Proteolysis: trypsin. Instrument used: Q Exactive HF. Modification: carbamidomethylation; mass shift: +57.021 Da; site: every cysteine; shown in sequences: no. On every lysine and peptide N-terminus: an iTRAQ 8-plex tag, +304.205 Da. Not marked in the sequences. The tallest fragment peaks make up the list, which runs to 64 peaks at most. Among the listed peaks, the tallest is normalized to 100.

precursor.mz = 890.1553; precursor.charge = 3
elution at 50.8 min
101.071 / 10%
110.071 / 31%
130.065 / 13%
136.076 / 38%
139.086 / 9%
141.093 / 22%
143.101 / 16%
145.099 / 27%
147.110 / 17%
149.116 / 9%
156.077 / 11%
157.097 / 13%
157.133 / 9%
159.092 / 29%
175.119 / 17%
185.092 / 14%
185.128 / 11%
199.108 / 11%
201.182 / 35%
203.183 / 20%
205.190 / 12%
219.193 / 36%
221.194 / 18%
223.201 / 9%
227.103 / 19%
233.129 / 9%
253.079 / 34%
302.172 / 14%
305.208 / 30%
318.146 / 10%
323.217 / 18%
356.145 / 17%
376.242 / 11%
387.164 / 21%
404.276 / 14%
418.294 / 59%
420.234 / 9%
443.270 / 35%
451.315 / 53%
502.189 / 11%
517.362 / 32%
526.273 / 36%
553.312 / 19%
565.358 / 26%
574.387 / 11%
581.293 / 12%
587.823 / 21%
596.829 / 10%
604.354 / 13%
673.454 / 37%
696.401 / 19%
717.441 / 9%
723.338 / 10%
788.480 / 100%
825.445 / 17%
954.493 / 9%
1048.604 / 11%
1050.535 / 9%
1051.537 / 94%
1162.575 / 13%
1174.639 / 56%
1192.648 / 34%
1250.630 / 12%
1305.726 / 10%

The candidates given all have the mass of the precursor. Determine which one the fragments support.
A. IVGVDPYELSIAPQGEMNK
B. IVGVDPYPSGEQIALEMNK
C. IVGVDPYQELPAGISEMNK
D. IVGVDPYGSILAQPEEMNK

D fits best.

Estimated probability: 99%
Identified fragments:
ion	m/z
b_5	788.480
y_6	1051.537
b_1	418.294
b_9-H2O	1174.639
y_1	451.315
immonium Y	136.076
b_4	673.454
y_6 2+	526.273
b_9	1192.648
b_2	517.362
y_2	565.358
int. PE	227.103
y_3	696.401
y_4	825.445
int. PEE	356.145
int. VG	157.097
y_7-NH3	1162.575
y_8	1250.630
y_7-H2O 2+	581.293
int. LA	185.128
int. PE-CO	199.108
b_7	1048.604
b_3	574.387
b_10	1305.726
immonium Q	101.071
int. PYG	318.146
y_5	954.493
int. LA-CO	157.133